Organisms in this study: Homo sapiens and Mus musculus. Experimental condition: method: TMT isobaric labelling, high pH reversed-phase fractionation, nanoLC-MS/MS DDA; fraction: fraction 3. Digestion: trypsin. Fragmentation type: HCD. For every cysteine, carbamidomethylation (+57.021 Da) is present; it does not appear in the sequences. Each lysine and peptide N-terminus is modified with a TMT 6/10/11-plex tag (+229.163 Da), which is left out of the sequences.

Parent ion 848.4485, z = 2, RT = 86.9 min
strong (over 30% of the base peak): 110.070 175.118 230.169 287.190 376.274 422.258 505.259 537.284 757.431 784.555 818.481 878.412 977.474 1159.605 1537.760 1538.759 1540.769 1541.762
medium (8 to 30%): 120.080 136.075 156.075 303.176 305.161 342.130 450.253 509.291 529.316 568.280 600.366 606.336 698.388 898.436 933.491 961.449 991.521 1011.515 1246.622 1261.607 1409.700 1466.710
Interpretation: GYSPEDVIGNIFR
How sure: 0.99
Calculated mass: 1694.8831 Da | Precursor error: -0.4 ppm | Matched intensity: 54% | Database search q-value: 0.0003 | Species: Mus musculus | Specificity: one end was not made by the enzyme
Explained peaks: 175.118 [y_1 +R] | 606.336 [y_5] | 818.481 [y_7 +VI] | 1159.605 [y_10 +PED] | 1246.622 [y_11 +S] | 1409.700 [y_12 +Y] | 287.190 [b_1 +G] | 450.253 [b_2 +Y] | 537.284 [b_3 +S] | 878.412 [b_6 +PED] | 977.474 [b_7 +V] | 1261.607 [b_10 +IGN] | 305.161 [y_2-NH3] | 422.258 [a_2] | 509.291 [a_3] | 342.130 [internal-PED] | 120.080 [F immonium] | 136.075 [Y immonium] | 230.169 [tag ion]